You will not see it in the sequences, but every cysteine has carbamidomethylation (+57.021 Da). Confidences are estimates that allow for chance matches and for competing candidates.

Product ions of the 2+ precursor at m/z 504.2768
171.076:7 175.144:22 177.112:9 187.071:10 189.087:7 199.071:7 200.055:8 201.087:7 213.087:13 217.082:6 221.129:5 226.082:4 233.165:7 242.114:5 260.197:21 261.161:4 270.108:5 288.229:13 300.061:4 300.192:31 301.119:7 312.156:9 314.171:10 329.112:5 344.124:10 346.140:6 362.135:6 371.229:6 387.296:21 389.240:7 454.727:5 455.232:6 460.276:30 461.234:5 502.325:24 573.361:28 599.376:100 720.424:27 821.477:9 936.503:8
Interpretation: AN(+0.98)TFIAELK
ID confidence: high
PTMs: deamidation on N2 | Formula: C46H74N10O15 | Calculated monoisotopic mass: 1006.5335 Da | Stretches of unproven order: L8-K9
Identified fragments:
171.076 7 ?
175.144 22 ?
177.112 9 ?
187.071 10 b2
189.087 7 ?
199.071 7 ?
200.055 8 ?
201.087 7 ?
213.087 13 ?
217.082 6 ?
221.129 5 ?
226.082 4 ?
233.165 7 ?
242.114 5 ?
260.197 21 y2
261.161 4 ?
270.108 5 b3-H2O
288.229 13 ?
300.061 4 ?
300.192 31 ?
301.119 7 ?
312.156 9 ?
314.171 10 internal IAE
329.112 5 ?
344.124 10 ?
346.140 6 ?
362.135 6 ?
371.229 6 y3-H2O
387.296 21 ?
389.240 7 y3
454.727 5 ?
455.232 6 ?
460.276 30 y4
461.234 5 ?
502.325 24 ?
573.361 28 y5
599.376 100 ?
720.424 27 y6
821.477 9 y7
936.503 8 y8

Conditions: Organism of origin: Mustela nigripes. Experimental condition: material: semen (pooled by diet group); method: C18 nanoLC 60 min, Orbitrap Exploris 480, data-dependent acquisition. Proteolysis was carried out with trypsin.